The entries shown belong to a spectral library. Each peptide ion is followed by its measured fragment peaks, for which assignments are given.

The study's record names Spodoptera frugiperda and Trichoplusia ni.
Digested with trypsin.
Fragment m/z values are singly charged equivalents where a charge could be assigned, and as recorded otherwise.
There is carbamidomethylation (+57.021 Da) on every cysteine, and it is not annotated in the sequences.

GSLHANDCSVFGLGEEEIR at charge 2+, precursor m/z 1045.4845
[110.07,100] [immonium H]
[150.07,10]
[155.09,3]
[158.09,4] [y1-NH3]
[175.12,28] [y1]
[181.11,8] [int(HA-CO)]
[209.10,24] [int(HA)]
[223.16,7] [int(LH-CO)]
[237.10,5]
[240.13,4] [b3-H2O]
[251.15,9] [int(LH)]
[271.18,3] [y2-NH3]
[288.20,38] [y2]
[305.13,4]
[322.19,4] [int(LHA)]
[323.15,4] [int(HAN)]
[332.17,4]
[349.20,7]
[367.21,47] [a4]
[377.19,5] [b4-H2O]
[395.20,48] [b4]
[417.25,11] [y3]
[419.23,10]
[421.22,4]
[438.17,10] [int(HAND)]
[438.25,20] [a5]
[448.23,8] [b5-H2O]
[466.24,35] [b5]
[535.26,4]
[546.29,15] [y4]
[580.28,9] [b6]
[591.27,5]
[675.33,4] [y5]
[678.28,4] [b7-NH3]
[695.31,16] [b7]
[732.35,33] [y6]
[845.44,10] [y7]
[855.34,5] [b8]
[902.46,42] [y8]
[924.36,5] [b9-H2O]
[942.37,5] [b9]
[1013.45,4] [a10]
[1023.43,10] [b10-H2O]
[1027.49,6]
[1032.50,4] [y9-NH3]
[1041.44,5] [b10]
[1049.53,53] [y9]
[1148.59,18] [y10]
[1188.51,6] [b11]
[1235.63,26] [y11]
[1245.53,4] [b12]
[1358.62,5] [b13]
[1378.63,4] [y12-NH3]
[1395.66,46] [y12]
[1510.69,27] [y13]
[1607.70,11] [y14-NH3]
[1624.73,59] [y14]
[1677.75,5] [y15-H2O]
[1679.74,3]
[1695.76,76] [y15]
[1814.81,8] [y16-H2O]
[1816.80,6]
[1832.82,37] [y16]
[2072.94,12]
Chance of being right: 99%

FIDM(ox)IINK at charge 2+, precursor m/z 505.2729
[110.07,7]
[120.08,100] [immonium F]
[129.10,18] [y1-H2O]
[130.09,7] [y1-NH3]
[136.08,6]
[147.11,13] [y1]
[159.09,7]
[167.08,4]
[175.12,9]
[182.04,4]
[183.11,2]
[185.09,2]
[195.08,5]
[196.06,5]
[199.18,3] [int(II-CO)]
[201.12,2] [int(ID-CO)]
[209.09,2]
[213.09,3]
[215.14,2]
[219.15,2]
[226.12,6]
[227.18,2] [int(II)]
[228.13,2] [int(IN)]
[229.12,4] [int(ID)]
[233.13,2]
[233.16,51] [a2]
[244.13,5] [y2-NH3]
[246.04,2]
[246.16,2]
[259.07,20]
[260.20,4]
[261.07,3]
[261.16,25] [b2]
[262.14,6]
[263.07,26] [int(DM(ox))]
[277.09,10]
[312.16,9]
[330.15,6]
[333.19,5]
[348.16,2]
[357.21,2] [y3-NH3]
[358.14,4]
[369.23,2]
[373.17,2]
[374.24,11] [y3]
[376.15,25] [int(IDM(ox))]
[386.26,4]
[425.24,2]
[442.28,2]
[461.24,3]
[487.32,5] [y4]
[489.24,5] [int(IDM(ox)I)]
[499.34,2]
[500.34,4]
[523.22,2] [b4]
[570.36,3] [y5-CH4SO]
[630.39,3]
[634.36,4] [y5]
[668.36,2]
[685.39,18] [y6-CH4SO]
[729.46,4]
[749.39,17] [b6]
[798.47,3] [y7-CH4SO]
[862.47,3] [y7]
Chance of being right: 99%

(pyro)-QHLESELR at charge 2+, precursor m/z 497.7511
[110.07,17] [immonium H]
[112.09,2] [immonium R-NH3]
[115.09,10]
[120.08,5]
[129.10,4]
[131.12,4]
[136.08,4]
[143.08,5]
[158.09,7] [y1-NH3]
[164.07,13]
[166.06,4]
[169.13,5]
[172.12,5]
[175.12,29] [y1]
[176.08,7]
[180.10,24]
[197.13,6]
[204.08,4]
[215.14,2] [int(LE-CO)]
[217.08,5] [int(ES)]
[217.14,11]
[221.10,55] [a2]
[225.12,2] [int(LE-H2O)]
[233.13,3]
[242.15,3]
[243.13,2] [int(LE)]
[246.13,3]
[249.10,100] [b2]
[261.13,5]
[271.18,7] [y2-NH3]
[277.15,6]
[288.20,33] [y2]
[289.16,2]
[328.11,2]
[334.19,4] [a3]
[360.20,6]
[362.18,16] [b3]
[417.25,9] [y3]
[491.23,5] [b4]
[504.28,24] [y4]
[521.22,3]
[532.27,3]
[560.24,2] [b5-H2O]
[584.29,10]
[615.31,10] [y5-H2O]
[633.32,37] [y5]
[689.39,4]
[695.32,2]
[710.38,3]
[713.33,9]
[735.35,5]
[746.40,34] [y6]
[748.33,3]
[749.35,3]
[802.48,3]
[827.42,3]
[850.38,2]
[851.38,3]
[883.47,2] [y7]
[976.48,2]
[986.45,2]
[987.45,8]
[994.49,3] [precursor]
[1097.49,6]
Chance of being right: 99%